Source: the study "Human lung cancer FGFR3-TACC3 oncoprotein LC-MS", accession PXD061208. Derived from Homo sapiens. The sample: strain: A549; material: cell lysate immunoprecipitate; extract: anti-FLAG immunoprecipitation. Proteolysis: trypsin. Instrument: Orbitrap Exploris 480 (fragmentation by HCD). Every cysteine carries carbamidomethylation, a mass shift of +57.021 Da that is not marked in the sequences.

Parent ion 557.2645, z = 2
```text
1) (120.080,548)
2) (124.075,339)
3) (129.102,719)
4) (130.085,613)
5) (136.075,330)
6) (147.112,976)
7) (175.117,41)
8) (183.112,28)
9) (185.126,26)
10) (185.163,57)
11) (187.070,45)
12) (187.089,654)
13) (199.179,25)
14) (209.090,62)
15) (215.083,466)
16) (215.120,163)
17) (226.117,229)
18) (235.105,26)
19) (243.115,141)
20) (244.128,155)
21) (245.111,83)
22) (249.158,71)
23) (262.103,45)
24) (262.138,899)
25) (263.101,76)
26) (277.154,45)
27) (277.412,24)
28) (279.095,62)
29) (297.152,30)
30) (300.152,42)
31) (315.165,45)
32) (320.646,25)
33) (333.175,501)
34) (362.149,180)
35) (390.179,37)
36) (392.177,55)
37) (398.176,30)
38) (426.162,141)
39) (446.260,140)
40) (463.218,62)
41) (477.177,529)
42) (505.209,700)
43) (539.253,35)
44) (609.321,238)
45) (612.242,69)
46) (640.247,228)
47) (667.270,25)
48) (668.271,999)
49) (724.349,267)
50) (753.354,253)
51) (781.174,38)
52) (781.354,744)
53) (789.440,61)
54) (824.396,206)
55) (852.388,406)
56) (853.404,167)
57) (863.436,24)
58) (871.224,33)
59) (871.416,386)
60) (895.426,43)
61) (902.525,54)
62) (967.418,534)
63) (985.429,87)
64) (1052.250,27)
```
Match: unassigned
Measured neutral mass: 1112.514 Da